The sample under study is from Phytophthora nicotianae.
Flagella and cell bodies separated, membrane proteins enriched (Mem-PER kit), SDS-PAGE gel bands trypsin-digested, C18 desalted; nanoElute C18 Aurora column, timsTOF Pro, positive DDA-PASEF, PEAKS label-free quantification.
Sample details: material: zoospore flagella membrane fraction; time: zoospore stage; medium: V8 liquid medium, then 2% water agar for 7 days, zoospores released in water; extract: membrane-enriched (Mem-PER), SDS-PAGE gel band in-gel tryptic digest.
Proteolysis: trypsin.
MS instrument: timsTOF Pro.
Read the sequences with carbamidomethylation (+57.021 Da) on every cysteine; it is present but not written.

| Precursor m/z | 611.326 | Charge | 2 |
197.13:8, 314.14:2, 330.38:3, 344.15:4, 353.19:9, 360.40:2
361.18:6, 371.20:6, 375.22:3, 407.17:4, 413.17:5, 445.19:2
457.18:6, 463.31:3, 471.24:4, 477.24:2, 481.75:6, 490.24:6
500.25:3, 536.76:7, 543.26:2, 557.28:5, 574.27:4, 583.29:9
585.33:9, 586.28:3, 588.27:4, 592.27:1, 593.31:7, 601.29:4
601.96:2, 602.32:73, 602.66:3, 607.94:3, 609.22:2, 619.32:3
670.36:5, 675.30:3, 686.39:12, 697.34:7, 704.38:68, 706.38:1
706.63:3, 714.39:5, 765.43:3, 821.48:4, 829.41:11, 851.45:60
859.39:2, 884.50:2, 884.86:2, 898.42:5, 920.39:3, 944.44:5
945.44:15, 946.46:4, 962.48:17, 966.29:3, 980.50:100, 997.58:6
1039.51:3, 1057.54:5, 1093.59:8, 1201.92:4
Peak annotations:
- 980.50: y8
- 602.32: parent-H2O++
- 704.38: y6
- 851.45: y7
- 962.48: y8-H2O
- 829.41: b7-H2O
- 585.33: y5-H2O
- 353.19: b3-H2O
- 1093.59: y9
- 481.75: y8-H2O++
- 371.20: b3
- 490.24: y4
- 944.44: b8-H2O
- 1057.54: b9-H2O
- 714.39: b6-H2O
- 344.15: int(LDD)
- 601.29: b5-H2O
- 500.25: b4-H2O
- 375.22: y3
- 619.32: b5
- 445.19: int(TLDD)
Best match: QIEFTLDDLK (99%)
PTMs: none
Chemical formula: C55H88N12O19
Intensity explained: 69%
Backbone bonds with an ion: 7 of 9
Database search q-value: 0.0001
Precursor neutral mass: 1220.637 Da